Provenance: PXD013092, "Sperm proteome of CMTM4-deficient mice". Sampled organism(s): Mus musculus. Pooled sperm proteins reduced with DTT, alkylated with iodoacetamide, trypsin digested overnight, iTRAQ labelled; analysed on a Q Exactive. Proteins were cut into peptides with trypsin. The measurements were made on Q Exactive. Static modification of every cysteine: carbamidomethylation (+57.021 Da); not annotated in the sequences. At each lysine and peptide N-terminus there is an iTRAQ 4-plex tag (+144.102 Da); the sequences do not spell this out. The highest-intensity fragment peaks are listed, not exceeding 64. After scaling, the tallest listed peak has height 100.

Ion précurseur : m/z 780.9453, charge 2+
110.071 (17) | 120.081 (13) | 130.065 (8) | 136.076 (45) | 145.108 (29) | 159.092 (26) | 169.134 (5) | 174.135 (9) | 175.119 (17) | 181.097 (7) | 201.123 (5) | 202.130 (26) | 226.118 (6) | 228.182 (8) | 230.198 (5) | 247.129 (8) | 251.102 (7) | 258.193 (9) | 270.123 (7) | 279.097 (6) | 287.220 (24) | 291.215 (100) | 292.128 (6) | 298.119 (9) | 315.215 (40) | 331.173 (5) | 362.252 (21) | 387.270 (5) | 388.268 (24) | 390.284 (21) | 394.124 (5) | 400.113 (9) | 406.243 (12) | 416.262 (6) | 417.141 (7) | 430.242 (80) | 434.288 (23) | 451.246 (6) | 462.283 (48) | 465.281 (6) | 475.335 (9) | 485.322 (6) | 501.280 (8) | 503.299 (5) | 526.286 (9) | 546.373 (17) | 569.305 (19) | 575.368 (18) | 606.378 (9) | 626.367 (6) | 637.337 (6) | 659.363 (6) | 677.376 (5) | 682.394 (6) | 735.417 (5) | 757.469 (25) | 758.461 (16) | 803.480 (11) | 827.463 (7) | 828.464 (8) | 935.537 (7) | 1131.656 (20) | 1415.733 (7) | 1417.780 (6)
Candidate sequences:
* GIDPVSLEMLAK	near certain, 99%
Modifications: only the fixed ones
Elemental formula: C64[13C]6H121N15[15N]2O20S
Theoretical neutral mass: 1559.8837 Da
Bonds covered: 9 of 11
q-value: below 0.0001
From protein: T-complex protein 1 subunit zeta-2 (Cct6b, Q61390)
Protein positions: 296-307
Species: Mus musculus
Stretches of unproven order: P4-V5, S6-L7
Fragment annotation: {"291.22": "y1", "362.25": "y2", "475.34": "y3", "606.38": "y4", "735.42": "y5", "935.54": "y7", "1131.66": "y9", "202.13": "b1", "315.22": "b2", "430.24": "b3", "626.37": "b5", "174.14": "a1", "287.22": "a2", "526.29": "internal-PVSLE", "145.11": "intact tag"}